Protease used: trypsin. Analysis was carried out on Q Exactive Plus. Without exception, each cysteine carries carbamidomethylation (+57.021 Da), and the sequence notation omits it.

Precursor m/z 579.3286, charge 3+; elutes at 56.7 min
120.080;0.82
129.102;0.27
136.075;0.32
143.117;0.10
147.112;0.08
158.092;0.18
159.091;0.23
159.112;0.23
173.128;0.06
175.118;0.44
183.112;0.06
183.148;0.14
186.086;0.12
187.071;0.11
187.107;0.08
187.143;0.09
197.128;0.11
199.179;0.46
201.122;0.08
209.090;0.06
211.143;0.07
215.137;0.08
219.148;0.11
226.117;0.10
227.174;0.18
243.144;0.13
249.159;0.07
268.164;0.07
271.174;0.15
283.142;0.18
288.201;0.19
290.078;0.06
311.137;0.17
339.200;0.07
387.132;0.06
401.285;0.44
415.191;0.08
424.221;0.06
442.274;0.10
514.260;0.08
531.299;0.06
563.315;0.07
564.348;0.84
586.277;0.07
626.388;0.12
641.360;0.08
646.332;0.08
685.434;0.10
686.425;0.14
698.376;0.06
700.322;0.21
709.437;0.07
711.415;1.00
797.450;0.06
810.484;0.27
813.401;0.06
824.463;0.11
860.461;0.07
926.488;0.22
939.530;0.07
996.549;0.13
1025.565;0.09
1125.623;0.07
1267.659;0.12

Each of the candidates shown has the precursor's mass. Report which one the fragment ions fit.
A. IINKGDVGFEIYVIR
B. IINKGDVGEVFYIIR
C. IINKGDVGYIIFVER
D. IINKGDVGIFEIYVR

Option: B; peptide: IINKGDVGEVFYIIR.

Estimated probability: 0.99
Ions assigned: 175.118 y1; 288.201 y2; 401.285 y3; 564.348 y4; 711.415 y5; 810.484 y6; 939.530 y7; 996.549 y8; 1267.659 y11; 698.376 y12^2; 227.174 b2; 641.360 b6; 797.450 b8; 926.488 b9; 1025.565 b10; 158.092 y1-NH3; 271.174 y2-NH3; 199.179 a2; 187.071 int. GE; 243.144 int. NK; 283.142 int. FY-CO; 311.137 int. FY; 415.191 int. NKGD; 424.221 int. FYI; 120.080 imm. F; 136.075 imm. Y